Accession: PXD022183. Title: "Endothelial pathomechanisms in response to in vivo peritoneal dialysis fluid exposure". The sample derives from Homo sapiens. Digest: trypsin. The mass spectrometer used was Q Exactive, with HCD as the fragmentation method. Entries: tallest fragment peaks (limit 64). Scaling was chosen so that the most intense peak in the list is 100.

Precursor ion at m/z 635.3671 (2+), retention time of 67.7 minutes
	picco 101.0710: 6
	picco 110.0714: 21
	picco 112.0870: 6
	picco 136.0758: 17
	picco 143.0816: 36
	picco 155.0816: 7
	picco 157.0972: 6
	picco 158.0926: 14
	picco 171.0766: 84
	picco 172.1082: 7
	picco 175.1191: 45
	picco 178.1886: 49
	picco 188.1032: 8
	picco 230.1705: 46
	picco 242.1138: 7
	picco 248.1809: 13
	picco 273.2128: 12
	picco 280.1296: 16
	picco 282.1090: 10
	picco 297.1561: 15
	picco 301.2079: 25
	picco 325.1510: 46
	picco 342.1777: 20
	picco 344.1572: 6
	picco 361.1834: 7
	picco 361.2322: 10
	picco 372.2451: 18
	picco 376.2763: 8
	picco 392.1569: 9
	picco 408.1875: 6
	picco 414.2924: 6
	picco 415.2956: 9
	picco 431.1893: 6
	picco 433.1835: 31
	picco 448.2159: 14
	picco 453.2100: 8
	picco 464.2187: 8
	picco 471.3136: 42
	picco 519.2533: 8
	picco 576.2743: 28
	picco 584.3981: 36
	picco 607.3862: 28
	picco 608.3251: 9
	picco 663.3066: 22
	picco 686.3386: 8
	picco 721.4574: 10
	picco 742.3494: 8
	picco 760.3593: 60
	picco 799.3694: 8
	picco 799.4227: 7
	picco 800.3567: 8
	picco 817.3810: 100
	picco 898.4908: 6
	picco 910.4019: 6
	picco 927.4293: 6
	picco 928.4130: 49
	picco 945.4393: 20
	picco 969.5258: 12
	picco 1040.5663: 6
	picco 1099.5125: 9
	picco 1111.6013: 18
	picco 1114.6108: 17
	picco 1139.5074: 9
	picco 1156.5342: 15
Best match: [TMT6plex]-AAVLHVW[Dioxidation]GR
Assignment confidence: good, 90%
Could also be: none found
PTMs: a TMT 6/10/11-plex tag on the N-terminus and dioxidation on W7 | Elemental formula: C55[13C]4H93N16[15N]O14 | Calculated monoisotopic mass: 1268.7192 Da | Explained intensity: 29% | Bond coverage: 6 of 8 | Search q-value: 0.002 | Organism: Homo sapiens | Measured neutral mass: 1268.720 Da | Stretches of unproven order: V6-G8
Annotated peaks: H immonium 110.0714 | R-17 immonium 112.0870 | y1-17 158.0926 | y1 175.1191 | whole tag 230.1705 | a1 273.2128 | b1 301.2079 | b5^2 361.2322 | b2 372.2451 | y3-17 433.1835 | b3 471.3136 | b4 584.3981 | y5 686.3386 | b5 721.4574 | y6 799.4227 | y7 898.4908 | y8 969.5258